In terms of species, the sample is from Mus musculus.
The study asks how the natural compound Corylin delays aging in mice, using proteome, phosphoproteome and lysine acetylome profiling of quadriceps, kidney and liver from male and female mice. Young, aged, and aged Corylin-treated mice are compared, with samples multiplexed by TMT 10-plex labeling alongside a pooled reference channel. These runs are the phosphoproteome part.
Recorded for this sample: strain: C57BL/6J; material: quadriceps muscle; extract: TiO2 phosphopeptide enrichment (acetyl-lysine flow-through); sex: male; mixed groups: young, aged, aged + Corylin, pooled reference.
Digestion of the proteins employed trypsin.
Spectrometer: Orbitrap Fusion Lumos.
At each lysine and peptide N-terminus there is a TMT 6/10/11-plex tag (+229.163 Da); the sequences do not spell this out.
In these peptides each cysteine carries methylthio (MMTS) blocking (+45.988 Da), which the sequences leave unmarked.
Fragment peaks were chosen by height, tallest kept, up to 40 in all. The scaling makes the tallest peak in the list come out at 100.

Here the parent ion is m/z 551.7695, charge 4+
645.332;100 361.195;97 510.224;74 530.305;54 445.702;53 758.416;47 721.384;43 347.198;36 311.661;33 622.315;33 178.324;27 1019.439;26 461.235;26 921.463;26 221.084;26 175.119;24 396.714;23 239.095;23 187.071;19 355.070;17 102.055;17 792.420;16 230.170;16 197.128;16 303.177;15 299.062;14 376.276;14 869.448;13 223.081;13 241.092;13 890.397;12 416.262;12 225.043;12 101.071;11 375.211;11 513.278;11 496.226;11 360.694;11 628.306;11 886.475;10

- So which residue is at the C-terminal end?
  Arginine, symbol R.

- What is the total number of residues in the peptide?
  Its length is 17 residues.

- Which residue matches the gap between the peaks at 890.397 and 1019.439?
  The gap is 129.042, which matches glutamate (E), residue mass 129.043.

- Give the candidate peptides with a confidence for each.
  HADS(+79.97)VAELGEQIDNLQR
Reliability: 99%

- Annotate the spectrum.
  101.07 [imm. Q]; 102.06 [imm. E]; 175.12 [y_1]; 187.07 [internal AD]; 230.17 [whole tag]; 303.18 [y_2]; 311.66 [b_4-H3PO4^2+]; 361.20 [b_5-H3PO4^2+]; 396.71 [b_6-H3PO4^2+]; 416.26 [y_3]; 445.70 [b_6^2+]; 461.24 [b_7-H3PO4^2+]; 510.22 [b_7^2+]; 513.28 [y_4-NH3]; 530.31 [y_4]; 622.32 [b_4-H3PO4]; 628.31 [y_5-NH3]; 645.33 [y_5]; 721.38 [b_5-H3PO4]; 758.42 [y_6]; 792.42 [b_6-H3PO4]; 869.45 [y_7-NH3]; 886.48 [y_7]; 890.40 [b_6]; 921.46 [b_7-H3PO4]; 1019.44 [b_7]

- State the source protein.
  Myosin-2 (Myh2, G3UW82), residues 1203 to 1219 (not unique: other genes encoding it, 5).

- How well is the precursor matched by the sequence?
  m/z calculated: 551.7691. Resulting error: +0.7 ppm.

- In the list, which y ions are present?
  y1, y2, y3, y4, y5, y6 and y7.

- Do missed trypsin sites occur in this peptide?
  No missed cleavages.